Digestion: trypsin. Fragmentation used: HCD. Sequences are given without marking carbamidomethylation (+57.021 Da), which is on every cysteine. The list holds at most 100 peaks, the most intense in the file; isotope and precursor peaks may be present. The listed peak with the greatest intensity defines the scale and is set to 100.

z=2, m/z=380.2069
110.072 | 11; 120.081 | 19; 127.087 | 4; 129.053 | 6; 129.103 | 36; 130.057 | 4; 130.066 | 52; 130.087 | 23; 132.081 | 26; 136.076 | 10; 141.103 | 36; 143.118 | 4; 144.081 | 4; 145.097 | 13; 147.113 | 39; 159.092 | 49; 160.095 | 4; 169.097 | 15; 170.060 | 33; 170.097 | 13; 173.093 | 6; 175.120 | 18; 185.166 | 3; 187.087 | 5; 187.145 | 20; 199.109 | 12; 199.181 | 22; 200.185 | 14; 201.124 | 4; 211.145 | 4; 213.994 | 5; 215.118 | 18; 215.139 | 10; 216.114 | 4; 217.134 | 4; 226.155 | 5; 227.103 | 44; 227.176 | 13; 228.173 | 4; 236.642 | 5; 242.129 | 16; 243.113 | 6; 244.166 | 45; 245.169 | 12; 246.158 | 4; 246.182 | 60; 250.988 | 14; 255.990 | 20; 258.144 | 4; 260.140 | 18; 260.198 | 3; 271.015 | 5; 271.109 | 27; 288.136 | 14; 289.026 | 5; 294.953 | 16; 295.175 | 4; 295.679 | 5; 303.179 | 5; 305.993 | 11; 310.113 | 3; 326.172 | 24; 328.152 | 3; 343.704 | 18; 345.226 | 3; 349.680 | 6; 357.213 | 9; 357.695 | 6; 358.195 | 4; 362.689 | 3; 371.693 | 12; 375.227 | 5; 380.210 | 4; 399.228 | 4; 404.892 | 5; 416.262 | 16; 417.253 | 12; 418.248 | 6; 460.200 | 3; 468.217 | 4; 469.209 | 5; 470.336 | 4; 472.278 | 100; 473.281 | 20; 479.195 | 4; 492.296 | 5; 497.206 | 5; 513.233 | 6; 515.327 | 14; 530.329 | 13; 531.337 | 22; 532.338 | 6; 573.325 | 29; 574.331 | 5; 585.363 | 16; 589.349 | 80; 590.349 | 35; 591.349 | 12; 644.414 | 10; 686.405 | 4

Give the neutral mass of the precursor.
758.399 Da, obtained as 2 × (m/z − 1.00728).

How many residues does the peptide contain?
It has 6 residues.

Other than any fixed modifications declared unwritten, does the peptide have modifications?
None to report.

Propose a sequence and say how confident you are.
#1 WTPEVK, confident, 98%

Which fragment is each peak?
472.278	y4
246.182	y2
159.092	immonium W
147.113	y1
129.103	y1-H2O
573.325	y5
326.172	int(PEV)
130.087	y1-NH3
473.281	y4 13C
260.140	a2
288.136	b2
371.693	prec-NH3 2+
357.213	y3-H2O
574.331	y5 13C
375.227	y3
236.642	y4 2+
160.095	immonium W 13C
228.173	y2-H2O
328.152	int(TPE)

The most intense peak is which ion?
At m/z 472.278: y4, corresponding to the last 4 residues (PEVK), charge 1+.

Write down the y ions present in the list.
y1, y2, y3, y4 and y5.